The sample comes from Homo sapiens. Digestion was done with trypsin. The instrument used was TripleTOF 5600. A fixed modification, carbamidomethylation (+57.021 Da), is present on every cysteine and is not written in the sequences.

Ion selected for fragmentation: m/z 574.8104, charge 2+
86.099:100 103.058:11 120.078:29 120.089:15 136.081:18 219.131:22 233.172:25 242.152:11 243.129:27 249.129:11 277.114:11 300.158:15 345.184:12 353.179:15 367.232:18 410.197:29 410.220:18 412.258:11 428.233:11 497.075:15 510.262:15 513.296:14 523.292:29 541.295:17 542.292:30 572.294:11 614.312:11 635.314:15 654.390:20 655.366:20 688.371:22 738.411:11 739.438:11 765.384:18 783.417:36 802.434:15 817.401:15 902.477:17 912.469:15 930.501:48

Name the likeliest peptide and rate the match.
  ELQGLLEFLS: confident

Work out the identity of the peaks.
86.10: imm L/I, 930.50: b(8), 783.42: b(7), 120.08: imm F, 410.20: b(4)-H2O, 523.29: b(5)-H2O, 243.13: b(2), 219.13: y(2), 654.39: b(6), 541.30: b(5), 353.18: b(3)-H2O, 912.47: b(8)-H2O, 513.30: a(5), 277.11: EF internal